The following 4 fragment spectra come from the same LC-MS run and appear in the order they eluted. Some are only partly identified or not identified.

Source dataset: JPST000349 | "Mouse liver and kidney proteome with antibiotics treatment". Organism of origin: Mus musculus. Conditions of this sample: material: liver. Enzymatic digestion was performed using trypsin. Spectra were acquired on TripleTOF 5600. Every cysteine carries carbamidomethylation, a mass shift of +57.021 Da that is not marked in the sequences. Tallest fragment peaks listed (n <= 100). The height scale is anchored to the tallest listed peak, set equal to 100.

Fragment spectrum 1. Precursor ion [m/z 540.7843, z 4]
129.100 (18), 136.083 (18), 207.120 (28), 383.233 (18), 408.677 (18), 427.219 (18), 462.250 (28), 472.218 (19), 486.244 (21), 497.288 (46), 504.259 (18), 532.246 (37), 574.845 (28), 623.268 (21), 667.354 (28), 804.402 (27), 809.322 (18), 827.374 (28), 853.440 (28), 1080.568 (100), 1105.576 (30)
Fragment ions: 504.259 = y4, 827.374 = y6, 574.845 = b10++, 383.233 = b4-NH3
Candidate peptides:
* KLTGIKHELQANCYEEVK [tentative, 60%]

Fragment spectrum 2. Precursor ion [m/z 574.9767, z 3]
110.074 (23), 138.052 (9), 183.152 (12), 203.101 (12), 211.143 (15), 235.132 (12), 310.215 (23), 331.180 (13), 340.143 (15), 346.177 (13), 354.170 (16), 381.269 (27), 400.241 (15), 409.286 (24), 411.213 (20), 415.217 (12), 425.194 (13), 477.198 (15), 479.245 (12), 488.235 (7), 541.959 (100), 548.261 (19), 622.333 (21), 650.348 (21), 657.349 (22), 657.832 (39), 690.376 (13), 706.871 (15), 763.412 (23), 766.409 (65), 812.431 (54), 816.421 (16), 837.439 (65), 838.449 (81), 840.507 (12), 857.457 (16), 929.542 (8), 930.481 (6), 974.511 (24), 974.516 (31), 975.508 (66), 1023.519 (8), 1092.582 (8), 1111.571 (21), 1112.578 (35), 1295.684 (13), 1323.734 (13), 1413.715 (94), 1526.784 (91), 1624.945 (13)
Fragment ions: 766.409 = y6, 837.439 = y7, 974.511 = y8, 1111.571 = y9, 706.871 = y12++, 763.412 = y13++, 310.215 = b3, 409.286 = b4, 479.245 = y8-NH3++, 650.348 = b12-H2O++, 340.143 = internal AMH, 110.074 = imm(H), 838.449 = y7 13C, 975.508 = y8 13C, 1112.578 = y9 13C
Candidate peptides:
* VPLVAMHHAYVVTER at M+1 [good, 90%]
Chemical formula: C78H124N22O20S | Calculated monoisotopic mass: 1720.9083 Da | Intensity explained: 39% | Cleavages seen: 7 of 14

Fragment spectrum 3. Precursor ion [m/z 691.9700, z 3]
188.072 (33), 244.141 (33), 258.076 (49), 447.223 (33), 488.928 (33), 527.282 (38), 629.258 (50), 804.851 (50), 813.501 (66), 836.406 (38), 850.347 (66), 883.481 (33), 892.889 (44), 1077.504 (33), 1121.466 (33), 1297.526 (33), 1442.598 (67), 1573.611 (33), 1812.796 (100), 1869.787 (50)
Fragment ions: 1442.598 = b12, 850.347 = b14++, 1812.796 = b15, 1869.787 = b16, 629.258 = y10-H2O++
Candidate peptides:
* GQFESHLRDCPDPCIGW [speculative, 35%]

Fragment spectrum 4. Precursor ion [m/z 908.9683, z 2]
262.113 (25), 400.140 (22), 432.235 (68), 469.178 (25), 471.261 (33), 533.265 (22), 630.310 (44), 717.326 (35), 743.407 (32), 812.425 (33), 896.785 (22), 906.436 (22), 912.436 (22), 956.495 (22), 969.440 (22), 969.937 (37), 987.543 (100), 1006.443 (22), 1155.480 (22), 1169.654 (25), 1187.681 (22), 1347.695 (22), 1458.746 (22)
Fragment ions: 432.235 = y4, 533.265 = y5, 743.407 = y7, 987.543 = y9, 1187.681 = y11, 1347.695 = y12, 717.326 = b6, 1169.654 = y11-H2O, 1458.746 = y13-NH3
Candidate peptides:
* LVEQCSLPFLPTPMGK [good, 90%]
Chemical formula: C82H133N19O23S2 | Calculated monoisotopic mass: 1815.9263 Da | Intensity explained: 48% | Cleavages seen: 7 of 15 | Organism: Mus musculus